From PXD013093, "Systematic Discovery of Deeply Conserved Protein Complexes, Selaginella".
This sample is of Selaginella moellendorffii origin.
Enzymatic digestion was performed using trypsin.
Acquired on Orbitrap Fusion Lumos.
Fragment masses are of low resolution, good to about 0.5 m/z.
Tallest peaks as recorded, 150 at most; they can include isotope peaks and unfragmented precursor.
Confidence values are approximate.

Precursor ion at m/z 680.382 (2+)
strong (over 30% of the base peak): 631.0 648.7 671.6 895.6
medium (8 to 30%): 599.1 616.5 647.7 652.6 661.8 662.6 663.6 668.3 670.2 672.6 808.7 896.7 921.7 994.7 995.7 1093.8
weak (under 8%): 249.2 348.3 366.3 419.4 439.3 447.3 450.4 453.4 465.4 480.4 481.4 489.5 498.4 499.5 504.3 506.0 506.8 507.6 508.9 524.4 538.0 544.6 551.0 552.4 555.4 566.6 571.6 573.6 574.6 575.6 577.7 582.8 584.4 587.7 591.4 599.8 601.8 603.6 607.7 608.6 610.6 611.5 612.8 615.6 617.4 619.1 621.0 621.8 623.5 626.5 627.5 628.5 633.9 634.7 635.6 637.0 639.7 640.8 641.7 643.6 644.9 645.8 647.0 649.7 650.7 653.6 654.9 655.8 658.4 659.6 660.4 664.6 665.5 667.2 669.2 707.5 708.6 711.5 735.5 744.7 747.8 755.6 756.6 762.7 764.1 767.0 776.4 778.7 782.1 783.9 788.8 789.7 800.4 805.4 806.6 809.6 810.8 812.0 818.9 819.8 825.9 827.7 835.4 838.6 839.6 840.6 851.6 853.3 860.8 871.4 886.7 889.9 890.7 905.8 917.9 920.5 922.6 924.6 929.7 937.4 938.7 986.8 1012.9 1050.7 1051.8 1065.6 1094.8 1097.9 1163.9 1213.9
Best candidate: VPIEITVGEM(ox)KK (prob. 99%)
Mods: oxidation on M10; Explained intensity: 23%; Cleavages seen: 9 of 11; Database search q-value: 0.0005; Measured neutral mass: 1358.749 Da; Stretches of unproven order: G8-E9, M10-K11
Identified fragments:
| m/z | ion |
|---|---|
| 608.6 | y5 |
| 707.5 | y6 |
| 808.7 | y7 |
| 921.7 | y8 |
| 1050.7 | y9 |
| 1163.9 | y10 |
| 631.0 | y11(2+) |
| 938.7 | b9 |
| 1213.9 | b11 |
| 635.6 | b6-18 |
| 671.6 | precursor-18(2+) |
| 708.6 | y6 isotope |
| 922.6 | y8 isotope |
| 1051.8 | y9 isotope |